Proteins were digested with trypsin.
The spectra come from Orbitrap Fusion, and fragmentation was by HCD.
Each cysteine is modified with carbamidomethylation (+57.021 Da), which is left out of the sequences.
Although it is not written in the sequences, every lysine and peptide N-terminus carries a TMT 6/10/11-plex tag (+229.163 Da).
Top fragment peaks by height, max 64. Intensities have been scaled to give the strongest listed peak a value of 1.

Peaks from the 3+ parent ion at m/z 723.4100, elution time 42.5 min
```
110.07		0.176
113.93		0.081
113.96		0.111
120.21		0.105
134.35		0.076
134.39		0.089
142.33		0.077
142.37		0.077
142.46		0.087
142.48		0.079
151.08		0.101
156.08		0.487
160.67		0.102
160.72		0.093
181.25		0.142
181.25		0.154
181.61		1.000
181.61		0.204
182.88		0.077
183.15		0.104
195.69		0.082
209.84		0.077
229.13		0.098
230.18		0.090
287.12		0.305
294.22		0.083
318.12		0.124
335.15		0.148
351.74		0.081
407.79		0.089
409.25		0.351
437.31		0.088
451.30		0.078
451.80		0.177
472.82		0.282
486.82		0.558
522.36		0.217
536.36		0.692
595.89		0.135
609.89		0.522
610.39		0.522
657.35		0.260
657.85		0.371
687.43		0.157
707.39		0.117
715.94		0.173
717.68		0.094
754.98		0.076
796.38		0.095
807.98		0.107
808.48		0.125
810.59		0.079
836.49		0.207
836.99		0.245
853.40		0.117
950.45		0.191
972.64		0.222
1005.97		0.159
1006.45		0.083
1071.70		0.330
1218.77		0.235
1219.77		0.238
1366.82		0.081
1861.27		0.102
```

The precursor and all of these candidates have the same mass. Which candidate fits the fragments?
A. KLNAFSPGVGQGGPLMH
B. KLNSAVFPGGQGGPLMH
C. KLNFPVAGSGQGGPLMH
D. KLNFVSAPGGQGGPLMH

B, that is, KLNSAVFPGGQGGPLMH. b and y ion matches: 7 for A, 16 for B, 7 for C and 11 for D.

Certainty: 0.99
Peak identities:
* 110.07 = imm(H)
* 156.08 = y_1
* 287.12 = y_2
* 294.22 = b_1^2
* 407.79 = b_3^2
* 451.30 = b_4^2
* 486.82 = b_5^2
* 536.36 = b_6^2
* 609.89 = b_7^2
* 610.39 = b_7^2 13C
* 796.38 = y_8
* 807.98 = b_12^2
* 808.48 = b_12^2 13C
* 836.49 = b_13^2
* 836.99 = b_13^2 13C
* 853.40 = y_9
* 950.45 = y_10
* 972.64 = b_5
* 1071.70 = b_6
* 1218.77 = b_7
* 1219.77 = b_7 13C